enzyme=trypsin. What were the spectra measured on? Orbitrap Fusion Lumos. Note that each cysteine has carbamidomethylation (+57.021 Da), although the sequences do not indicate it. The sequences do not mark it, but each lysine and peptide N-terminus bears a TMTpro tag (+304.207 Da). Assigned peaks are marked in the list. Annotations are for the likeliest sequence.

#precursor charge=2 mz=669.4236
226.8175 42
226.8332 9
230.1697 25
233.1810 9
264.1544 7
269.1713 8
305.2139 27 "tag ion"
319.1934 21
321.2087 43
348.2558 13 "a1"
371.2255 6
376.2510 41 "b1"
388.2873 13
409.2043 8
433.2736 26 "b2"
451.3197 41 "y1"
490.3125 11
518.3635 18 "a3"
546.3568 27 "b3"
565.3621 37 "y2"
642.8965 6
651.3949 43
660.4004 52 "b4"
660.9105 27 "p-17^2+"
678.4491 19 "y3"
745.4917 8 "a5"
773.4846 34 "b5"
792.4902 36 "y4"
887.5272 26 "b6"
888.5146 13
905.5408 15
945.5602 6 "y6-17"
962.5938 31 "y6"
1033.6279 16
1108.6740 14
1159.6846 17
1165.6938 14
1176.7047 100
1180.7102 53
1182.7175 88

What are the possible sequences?
AGINLNK
Confidence: 0.90
Other possibilities: AGININK (0.05)
Mass alone cannot separate the I and L versions.

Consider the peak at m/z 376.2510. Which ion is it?
At m/z 376.2510 the ion is b1, which denotes the first residue (A), charge 1+.

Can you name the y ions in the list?
y1, y2, y3, y4 and y6.

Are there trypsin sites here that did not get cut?
Missed cleavages: none.